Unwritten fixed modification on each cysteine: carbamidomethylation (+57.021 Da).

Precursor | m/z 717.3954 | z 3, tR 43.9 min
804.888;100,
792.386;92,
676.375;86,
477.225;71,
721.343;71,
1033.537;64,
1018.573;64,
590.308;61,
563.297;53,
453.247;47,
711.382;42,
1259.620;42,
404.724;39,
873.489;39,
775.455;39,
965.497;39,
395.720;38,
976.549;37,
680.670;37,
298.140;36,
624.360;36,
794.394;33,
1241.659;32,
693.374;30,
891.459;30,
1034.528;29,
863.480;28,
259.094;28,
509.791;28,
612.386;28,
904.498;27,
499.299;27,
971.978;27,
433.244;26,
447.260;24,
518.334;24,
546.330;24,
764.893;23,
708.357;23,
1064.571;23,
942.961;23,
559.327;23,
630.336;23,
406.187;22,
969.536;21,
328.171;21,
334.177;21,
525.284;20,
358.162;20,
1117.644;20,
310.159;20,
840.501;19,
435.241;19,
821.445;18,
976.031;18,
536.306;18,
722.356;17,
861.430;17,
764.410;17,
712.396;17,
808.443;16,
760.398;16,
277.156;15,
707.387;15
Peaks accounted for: none
Best candidate: unassigned
Neutral mass: 2149.164 Da

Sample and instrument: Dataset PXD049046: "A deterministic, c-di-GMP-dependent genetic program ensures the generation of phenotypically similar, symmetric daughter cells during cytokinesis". The origin of the sample is Myxococcus xanthus. Recorded for this sample: material: cells; treatment: biotin 100 µM and cephalexin 35 µg/ml; time: 4 h; medium: 1% CTT liquid medium; extract: streptavidin enrichment of biotinylated proteins, on-bead tryptic digest. Proteolysis was carried out with trypsin. Fragmentation: HCD; instrument: Orbitrap Exploris 480.